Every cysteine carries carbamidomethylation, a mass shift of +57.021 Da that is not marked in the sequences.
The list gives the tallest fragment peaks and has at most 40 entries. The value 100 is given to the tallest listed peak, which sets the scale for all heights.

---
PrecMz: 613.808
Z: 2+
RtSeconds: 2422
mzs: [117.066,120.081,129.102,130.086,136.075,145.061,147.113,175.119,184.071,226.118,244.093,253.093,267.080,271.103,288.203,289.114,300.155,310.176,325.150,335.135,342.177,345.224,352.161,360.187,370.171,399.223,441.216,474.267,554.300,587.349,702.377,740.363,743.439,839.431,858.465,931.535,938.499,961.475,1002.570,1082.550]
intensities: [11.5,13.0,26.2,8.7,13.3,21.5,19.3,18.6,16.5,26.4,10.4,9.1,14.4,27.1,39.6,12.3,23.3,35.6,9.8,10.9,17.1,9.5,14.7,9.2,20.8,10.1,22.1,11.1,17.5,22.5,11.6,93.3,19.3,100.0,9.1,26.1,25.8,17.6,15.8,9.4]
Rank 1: GSGSVVGELMYK
Certainty: 0.99
Chemical formula: C53H87N13O18S
Calculated mass: 1225.6013 Da
Matched intensity: 61%
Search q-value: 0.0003
Protein's organism: Homo sapiens
Measured neutral mass: 1225.601 Da
Residues whose order the peaks leave open: G1-S2, G3-S4, G7-E8
Peak annotations:
  839.431 y7
  740.363 y6
  310.176 y2
  271.103 b4-H2O
  129.102 y1-H2O
  938.499 y8
  300.155 GEL internal
  441.216 y3
  145.061 b2
  370.171 b5-H2O
  147.113 y1
  554.300 y4
  184.071 b3-H2O
  136.075 immonium Y
  289.114 b4
  117.066 a2
  399.223 VGEL internal
  1082.550 y10
  130.086 y1-NH3

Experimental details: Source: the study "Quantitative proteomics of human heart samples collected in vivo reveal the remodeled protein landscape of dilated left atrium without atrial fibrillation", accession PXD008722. The material is from Homo sapiens. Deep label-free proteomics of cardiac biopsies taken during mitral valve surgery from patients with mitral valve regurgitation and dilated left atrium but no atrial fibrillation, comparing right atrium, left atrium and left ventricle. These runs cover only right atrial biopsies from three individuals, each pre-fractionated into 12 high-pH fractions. Conditions of this sample: material: right atrium biopsy; clinical group: mitral valve regurgitation; fraction: 1. Protease used: trypsin. Measured on Q Exactive (HCD).